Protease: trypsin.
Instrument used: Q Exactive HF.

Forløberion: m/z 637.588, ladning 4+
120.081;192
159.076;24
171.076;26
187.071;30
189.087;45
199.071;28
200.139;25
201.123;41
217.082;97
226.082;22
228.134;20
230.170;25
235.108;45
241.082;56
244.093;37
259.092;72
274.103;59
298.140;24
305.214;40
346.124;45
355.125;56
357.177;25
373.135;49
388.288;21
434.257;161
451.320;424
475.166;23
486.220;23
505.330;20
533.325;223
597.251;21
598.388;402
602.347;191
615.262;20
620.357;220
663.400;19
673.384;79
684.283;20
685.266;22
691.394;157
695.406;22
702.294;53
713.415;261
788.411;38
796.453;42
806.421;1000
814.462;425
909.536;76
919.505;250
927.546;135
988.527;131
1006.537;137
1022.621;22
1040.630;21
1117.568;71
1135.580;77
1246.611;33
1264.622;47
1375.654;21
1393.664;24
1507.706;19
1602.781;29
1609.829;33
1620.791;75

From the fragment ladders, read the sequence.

A neutral mass of 2546.323 Da follows from the precursor at m/z 637.588 with charge 4+.

From the C-terminus, the y series, with water plus one proton (19.018) as its origin:
y1 451.320: +432.302 = K(+304.21)
y2 598.388: +147.068 = F
y3 713.415: +115.027 = D
y4 814.462: +101.047 = T
y5 927.546: +113.084 = L/I
y6 1040.630: +113.084 = L/I
Spacing between the final y ion and MH+: 1506.70 = unidentified residues

b ladder, read from the N-terminal end, beginning with a proton (1.007):
b1 434.257: +433.250 = E with the terminal +304.21
b2 533.325: +99.068 = V
b3 620.357: +87.032 = S
b4 691.394: +71.037 = A
b5 806.421: +115.027 = D
b6 919.505: +113.084 = L/I
b7 1006.537: +87.032 = S
b8 1135.580: +129.043 = E
b9 1264.622: +129.042 = E
b10 1393.664: +129.042 = E
b11 1507.706: +114.042 = N
b12 1620.791: +113.085 = L/I

Spectrum assigned to (+304.21)-EVSADLSEEENLLTDFK(+304.21) (calc. 2546.325 Da). These steps cannot tell L from I.

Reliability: confident
Annotation:
- 806.42: b5
- 814.46: y4
- 451.32: y1
- 598.39: y2
- 713.42: y3
- 919.51: b6
- 533.33: b2
- 620.36: b3
- 120.08: F immonium
- 602.35: b3-H2O
- 434.26: b1
- 691.39: b4
- 1006.54: b7
- 927.55: y5
- 988.53: b7-H2O
- 217.08: int. SE
- 673.38: b4-H2O
- 1135.58: b8
- 909.54: y5-H2O
- 1620.79: b12
- 259.09: int. EE
- 1117.57: b8-H2O
- 274.10: int. SAD
- 241.08: int. EE-H2O
- 355.13: int. EEN-H2O
- 373.14: int. EEN
- 1264.62: b9
- 189.09: int. SE-CO
- 346.12: int. SEE
- 796.45: y4-H2O
- 201.12: int. LS
- 305.21: cleaved tag
- 788.41: b5-H2O
- 244.09: int. EN
- 1246.61: b9-H2O
- 187.07: int. AD
- 1602.78: b12-H2O
- 199.07: int. SE-H2O
- 200.14: int. NL-CO
- 357.18: int. ENL
- 1393.66: b10
- 159.08: int. SA
- 475.17: int. SEEE
- 486.22: int. EENL
- 695.41: y3-H2O
- 226.08: int. EN-H2O
- 1022.62: y6-H2O
- 1040.63: y6
- 1375.65: b10-H2O
- 505.33: a2
- 228.13: int. NL
- 663.40: a4
- 1507.71: b11